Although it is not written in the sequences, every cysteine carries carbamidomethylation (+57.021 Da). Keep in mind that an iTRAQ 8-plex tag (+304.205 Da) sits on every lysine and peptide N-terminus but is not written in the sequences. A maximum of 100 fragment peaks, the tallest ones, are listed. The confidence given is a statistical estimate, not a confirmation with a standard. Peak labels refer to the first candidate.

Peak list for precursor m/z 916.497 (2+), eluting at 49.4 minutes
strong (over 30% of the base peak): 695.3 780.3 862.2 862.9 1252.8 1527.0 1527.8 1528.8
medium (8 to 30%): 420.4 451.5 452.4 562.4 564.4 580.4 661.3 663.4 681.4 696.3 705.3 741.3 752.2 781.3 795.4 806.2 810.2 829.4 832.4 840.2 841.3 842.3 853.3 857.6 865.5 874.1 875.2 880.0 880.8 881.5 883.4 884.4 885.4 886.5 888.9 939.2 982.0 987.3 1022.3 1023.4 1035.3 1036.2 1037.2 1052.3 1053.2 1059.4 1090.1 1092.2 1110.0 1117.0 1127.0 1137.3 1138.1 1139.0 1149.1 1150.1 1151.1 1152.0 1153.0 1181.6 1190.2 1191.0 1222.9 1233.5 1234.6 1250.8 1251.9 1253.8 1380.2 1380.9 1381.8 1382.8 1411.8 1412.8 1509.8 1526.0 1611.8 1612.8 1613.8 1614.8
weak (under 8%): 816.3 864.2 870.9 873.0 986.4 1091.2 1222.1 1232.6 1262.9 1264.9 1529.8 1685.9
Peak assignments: 451.5 y(1) +K; 580.4 y(2) +E; 695.3 y(3) +D; 1380.9 y(9); 681.4 b(3) +FTQ; 780.3 b(4) +V; 1252.8 b(8); 1381.8 b(9) +E; 562.4 y(2)-H2O; 1262.9 y(8)-NH3; 663.4 b(3)-H2O; 696.3 y(3) isotope; 781.3 b(4) isotope; 1253.8 b(8) isotope; 1382.8 b(9) isotope
Putative peptide: FTQVLEDDEK
Est. probability: 99%
Modified residues: only the fixed ones
Calculated monoisotopic mass: 1830.9825 Da
Matched intensity: 20%
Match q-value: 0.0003
Stretches of unproven order: T2-Q3, L5-D7

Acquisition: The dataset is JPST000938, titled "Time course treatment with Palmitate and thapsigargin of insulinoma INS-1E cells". This one is from Rattus rattus. Recorded for this sample: material: INS-1E insulinoma cells; strain: INS-1E. The digesting enzyme was trypsin. Instrument: LTQ Orbitrap Velos; fragmentation: CID. MS2 resolution: low (0.5 m/z tolerance).